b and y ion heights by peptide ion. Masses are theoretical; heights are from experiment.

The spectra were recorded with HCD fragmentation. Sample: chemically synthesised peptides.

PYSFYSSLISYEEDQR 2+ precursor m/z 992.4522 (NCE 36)
175.119 | 18 [y(1)]
261.123 | 50 [b(2)]
303.178 | 100 [y(2)]
348.155 | 54 [b(3)]
418.204 | 11 [y(3)]
495.224 | 10 [b(4)]
520.238 | 2 [y(8) 2+]
547.247 | 14 [y(4)]
658.287 | 7 [b(5)]
676.290 | 10 [y(5)]
745.319 | 1 [b(6)]
839.353 | 14 [y(6)]
926.385 | 56 [y(7)]
1039.469 | 36 [y(8)]
1152.553 | 19 [y(9)]
1239.585 | 24 [y(10)]
1308.615 | 4 [b(11)]
1326.617 | 40 [y(11)]
1489.681 | 17 [y(12)]
1636.749 | 4 [y(13)]
1723.781 | 5 [y(14)]

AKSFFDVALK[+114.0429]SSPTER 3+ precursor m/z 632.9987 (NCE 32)
175.119 | 9 [y(1)]
200.139 | 12 [b(2)]
251.635 | 3 [y(4) 2+]
287.171 | 3 [b(3)]
295.151 | 1 [y(5) 2+]
304.162 | 1 [y(2)]
405.209 | 2 [y(3)]
434.240 | 1 [b(4)]
459.736 | 12 [y(7) 2+]
502.262 | 33 [y(4)]
516.278 | 9 [y(8) 2+]
551.796 | 3 [y(9) 2+]
581.308 | 3 [b(5)]
589.294 | 33 [y(5)]
601.330 | 2 [y(10) 2+]
676.326 | 100 [y(6)]
696.335 | 9 [b(6)]
732.378 | 2 [y(12) 2+]
795.404 | 10 [b(7)]
797.417 | 1 [b(14) 2+]
849.428 | 2 [y(14) 2+]
866.441 | 11 [b(8)]
918.464 | 33 [y(7)]
979.525 | 9 [b(9)]
1031.548 | 14 [y(8)]
1102.585 | 15 [y(9)]
1201.654 | 3 [y(10)]
1316.680 | 3 [y(11)]
1463.749 | 1 [y(12)]

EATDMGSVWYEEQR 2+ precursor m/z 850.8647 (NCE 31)
175.119 | 16 [y(1)]
201.087 | 15 [b(2)]
302.135 | 3 [b(3)]
303.178 | 26 [y(2)]
417.162 | 11 [b(4)]
432.220 | 17 [y(3)]
548.202 | 4 [b(5)]
561.263 | 20 [y(4)]
724.326 | 49 [y(5)]
791.324 | 3 [b(8)]
910.405 | 100 [y(6)]
1009.474 | 35 [y(7)]
1096.506 | 28 [y(8)]
1153.527 | 94 [y(9)]
1284.568 | 23 [y(10)]
1399.595 | 19 [y(11)]
1500.642 | 8 [y(12)]